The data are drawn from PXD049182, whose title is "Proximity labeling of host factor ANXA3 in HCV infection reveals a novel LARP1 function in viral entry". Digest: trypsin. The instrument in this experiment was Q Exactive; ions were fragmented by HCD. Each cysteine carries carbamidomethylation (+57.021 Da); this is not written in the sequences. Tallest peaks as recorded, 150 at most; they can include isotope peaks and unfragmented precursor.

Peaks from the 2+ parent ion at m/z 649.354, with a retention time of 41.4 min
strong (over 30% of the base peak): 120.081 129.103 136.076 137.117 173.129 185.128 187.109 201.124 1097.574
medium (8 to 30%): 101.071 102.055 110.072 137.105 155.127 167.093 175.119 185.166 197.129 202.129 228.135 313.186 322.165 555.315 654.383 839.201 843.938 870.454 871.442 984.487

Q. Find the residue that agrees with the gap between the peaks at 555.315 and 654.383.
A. The residue mass of valine (V) is 99.068, which matches the gap of 99.068.

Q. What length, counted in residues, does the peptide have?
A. The peptide is 11 residues long.

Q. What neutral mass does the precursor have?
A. Mass (neutral) 1296.693 Da, computed as (m/z − 1.00728) × 2.

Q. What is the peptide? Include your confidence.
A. TVLNSEVLEQR(+10.01)
Estimated confidence: near certain, 99%
Other possibilities: none close

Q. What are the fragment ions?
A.
185.13	y1+
313.19	y2+
555.32	y4+
654.38	y5+
870.45	y7+
984.49	y8+
1097.57	y9+
201.12	b2+
173.13	a2+
228.14	internal-LN
101.07	Imm-Q
102.06	Imm-E
202.13	b2+ isotope

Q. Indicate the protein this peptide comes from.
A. Shootin-1 (SHTN1, A0MZ66, Homo sapiens), residues 187 to 197.

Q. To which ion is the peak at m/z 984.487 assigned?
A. The annotation at m/z 984.487 is y8+, which stands for the last 8 residues (NSEVLEQR), charge 1+.